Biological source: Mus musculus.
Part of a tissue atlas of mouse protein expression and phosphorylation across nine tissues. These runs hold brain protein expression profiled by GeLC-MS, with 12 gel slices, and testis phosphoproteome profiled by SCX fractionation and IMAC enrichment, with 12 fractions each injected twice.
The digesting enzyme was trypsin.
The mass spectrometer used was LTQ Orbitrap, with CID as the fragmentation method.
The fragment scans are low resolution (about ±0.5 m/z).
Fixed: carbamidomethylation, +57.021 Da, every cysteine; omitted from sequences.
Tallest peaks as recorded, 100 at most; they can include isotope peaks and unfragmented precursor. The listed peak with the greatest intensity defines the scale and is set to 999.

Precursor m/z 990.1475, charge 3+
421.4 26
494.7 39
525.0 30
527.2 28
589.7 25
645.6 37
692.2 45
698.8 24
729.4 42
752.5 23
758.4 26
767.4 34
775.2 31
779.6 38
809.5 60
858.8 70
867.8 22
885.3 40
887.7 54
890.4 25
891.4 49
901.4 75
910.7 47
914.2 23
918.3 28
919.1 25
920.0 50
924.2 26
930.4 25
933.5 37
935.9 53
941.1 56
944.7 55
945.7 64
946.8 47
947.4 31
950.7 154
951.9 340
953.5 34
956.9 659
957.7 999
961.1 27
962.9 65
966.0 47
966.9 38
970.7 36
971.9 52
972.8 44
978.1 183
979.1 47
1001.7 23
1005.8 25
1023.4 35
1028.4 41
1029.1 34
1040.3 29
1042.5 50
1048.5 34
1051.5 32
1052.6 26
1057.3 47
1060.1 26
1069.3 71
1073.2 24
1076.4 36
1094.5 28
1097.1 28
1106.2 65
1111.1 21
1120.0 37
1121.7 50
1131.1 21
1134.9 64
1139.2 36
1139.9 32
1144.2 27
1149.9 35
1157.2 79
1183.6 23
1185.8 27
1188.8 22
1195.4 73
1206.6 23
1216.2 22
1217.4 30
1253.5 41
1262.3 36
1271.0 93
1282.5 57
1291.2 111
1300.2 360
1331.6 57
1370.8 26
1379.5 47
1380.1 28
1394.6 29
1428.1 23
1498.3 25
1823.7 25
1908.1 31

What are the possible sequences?
LPSFISLHSSPSPGGQTETGPQAPRS[+79.9663]PR
P(correct): 0.95

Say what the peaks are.
758.4 (b7) | 890.4 (y8-98) | 891.4 (y7) | 947.4 (y9-98) | 950.7 (y18^2) | 957.7 (precursor-98^3) | 1048.5 (y10-98) | 1106.2 (y21^2) | 1139.2 (b23^2) | 1157.2 (y23-98^2) | 1300.2 (b26-98^2)

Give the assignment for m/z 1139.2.
mz=1139.2; ion=b23^2; description=the first 23 residues (LPSFISLHSSPSPGGQTETGPQA), charge 2+

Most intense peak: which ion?
Ion: precursor-98^3. m/z: 957.7. Corresponds to the whole peptide after loss of phosphoric acid.